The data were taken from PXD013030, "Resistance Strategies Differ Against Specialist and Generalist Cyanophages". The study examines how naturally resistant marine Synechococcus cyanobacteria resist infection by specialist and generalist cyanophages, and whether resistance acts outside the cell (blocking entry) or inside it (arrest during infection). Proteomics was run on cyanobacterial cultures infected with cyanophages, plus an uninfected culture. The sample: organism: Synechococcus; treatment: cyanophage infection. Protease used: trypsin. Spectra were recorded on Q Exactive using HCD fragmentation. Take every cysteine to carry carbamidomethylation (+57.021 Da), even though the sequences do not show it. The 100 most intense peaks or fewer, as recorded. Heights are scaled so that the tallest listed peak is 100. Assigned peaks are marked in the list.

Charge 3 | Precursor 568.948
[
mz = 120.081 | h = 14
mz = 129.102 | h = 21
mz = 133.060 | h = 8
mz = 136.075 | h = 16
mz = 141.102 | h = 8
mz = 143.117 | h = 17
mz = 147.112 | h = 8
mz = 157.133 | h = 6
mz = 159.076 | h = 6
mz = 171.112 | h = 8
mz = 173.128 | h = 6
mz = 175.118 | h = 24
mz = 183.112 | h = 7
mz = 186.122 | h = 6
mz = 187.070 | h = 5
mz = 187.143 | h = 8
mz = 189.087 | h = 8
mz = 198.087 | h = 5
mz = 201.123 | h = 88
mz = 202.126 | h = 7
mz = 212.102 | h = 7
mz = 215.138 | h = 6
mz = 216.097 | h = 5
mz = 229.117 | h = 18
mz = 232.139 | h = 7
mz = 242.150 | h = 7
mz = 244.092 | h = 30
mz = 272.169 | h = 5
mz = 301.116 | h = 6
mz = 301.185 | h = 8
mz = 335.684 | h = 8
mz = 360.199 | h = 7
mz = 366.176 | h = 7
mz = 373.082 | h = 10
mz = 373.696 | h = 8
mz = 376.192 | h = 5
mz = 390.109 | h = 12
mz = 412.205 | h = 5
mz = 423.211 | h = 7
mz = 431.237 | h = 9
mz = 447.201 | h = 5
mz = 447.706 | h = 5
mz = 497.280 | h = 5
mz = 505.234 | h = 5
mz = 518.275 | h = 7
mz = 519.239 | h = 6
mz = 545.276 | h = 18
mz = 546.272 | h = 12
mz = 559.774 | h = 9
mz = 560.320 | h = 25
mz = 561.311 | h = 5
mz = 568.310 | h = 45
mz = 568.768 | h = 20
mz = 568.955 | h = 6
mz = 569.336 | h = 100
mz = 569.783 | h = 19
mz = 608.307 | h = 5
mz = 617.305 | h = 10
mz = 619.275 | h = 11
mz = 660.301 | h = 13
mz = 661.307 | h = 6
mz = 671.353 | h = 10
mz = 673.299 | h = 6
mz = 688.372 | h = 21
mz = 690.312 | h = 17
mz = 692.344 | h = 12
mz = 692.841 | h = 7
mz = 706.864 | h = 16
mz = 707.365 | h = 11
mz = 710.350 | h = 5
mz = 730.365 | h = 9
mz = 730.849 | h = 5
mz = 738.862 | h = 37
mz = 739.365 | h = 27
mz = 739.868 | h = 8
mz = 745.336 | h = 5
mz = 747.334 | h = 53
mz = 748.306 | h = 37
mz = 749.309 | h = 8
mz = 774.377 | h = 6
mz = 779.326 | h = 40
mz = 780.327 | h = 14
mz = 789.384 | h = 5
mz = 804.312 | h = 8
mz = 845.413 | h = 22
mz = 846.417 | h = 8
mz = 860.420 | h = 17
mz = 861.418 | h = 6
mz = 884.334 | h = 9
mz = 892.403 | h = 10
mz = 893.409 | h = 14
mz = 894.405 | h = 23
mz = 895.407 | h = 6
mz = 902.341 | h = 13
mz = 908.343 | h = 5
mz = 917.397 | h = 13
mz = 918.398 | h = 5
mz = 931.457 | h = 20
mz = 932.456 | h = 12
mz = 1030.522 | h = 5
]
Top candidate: not identified
Precursor neutral mass: 1703.822 Da